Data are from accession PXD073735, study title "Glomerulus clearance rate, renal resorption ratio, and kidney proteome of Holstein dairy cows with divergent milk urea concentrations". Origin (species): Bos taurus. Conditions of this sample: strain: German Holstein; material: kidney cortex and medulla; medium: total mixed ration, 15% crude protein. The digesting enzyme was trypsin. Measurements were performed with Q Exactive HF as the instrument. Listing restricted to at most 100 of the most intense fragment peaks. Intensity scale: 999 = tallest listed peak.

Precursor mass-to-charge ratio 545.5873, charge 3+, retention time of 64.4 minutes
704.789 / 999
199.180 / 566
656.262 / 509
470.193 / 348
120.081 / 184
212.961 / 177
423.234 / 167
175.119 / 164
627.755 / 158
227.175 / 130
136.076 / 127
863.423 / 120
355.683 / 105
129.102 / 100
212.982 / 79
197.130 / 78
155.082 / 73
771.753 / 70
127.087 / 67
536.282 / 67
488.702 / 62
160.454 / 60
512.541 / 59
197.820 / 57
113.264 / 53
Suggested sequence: IIPGFMC[Propionamide]QGGDFTR, carrying a sodium ion in place of a proton (+21.982 Da) at an undetermined site
Estimated confidence: 0.40
Not ruled out: something else, 0.60
Precursor neutral mass: 1633.740 Da
Marked peaks: 120.081 immonium F; 127.087 PG-CO internal; 155.082 PG internal; 175.119 y1; 199.180 a2; 227.175 b2; 423.234 y3; 470.193 y12+++; 488.702 y8++; 627.755 y10++; 656.262 y11++; 704.789 y12++